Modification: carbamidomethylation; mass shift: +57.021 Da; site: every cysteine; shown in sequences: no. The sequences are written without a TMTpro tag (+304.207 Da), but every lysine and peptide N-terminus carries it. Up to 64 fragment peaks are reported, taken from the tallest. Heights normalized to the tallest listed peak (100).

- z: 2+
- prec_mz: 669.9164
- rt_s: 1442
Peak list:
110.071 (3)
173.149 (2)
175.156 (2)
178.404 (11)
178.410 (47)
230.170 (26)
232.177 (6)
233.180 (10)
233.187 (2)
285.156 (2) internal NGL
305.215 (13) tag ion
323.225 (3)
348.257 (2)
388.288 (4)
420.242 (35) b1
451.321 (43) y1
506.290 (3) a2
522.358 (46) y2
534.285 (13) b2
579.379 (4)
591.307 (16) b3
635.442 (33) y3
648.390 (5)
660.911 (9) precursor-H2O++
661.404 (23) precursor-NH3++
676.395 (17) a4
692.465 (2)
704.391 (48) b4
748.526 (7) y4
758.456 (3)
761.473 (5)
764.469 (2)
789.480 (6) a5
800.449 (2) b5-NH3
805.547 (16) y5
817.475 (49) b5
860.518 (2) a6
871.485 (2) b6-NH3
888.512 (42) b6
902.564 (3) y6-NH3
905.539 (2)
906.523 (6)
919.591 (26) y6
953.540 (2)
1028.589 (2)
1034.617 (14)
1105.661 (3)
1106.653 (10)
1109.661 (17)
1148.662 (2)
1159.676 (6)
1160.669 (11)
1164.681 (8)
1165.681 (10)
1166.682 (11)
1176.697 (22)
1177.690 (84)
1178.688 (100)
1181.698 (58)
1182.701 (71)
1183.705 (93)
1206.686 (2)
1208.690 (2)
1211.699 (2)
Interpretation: DNGLLAK [firm]
PTMs: only the fixed ones
Monoisotopic mass: 1337.8164 Da
Backbone bonds with an ion: 6 of 6
Precursor neutral mass: 1337.818 Da

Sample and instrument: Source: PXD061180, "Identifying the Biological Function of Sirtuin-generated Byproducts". This sample is of Homo sapiens origin. Cleavage enzyme: trypsin. MS/MS on Orbitrap Fusion Lumos, fragmentation by HCD.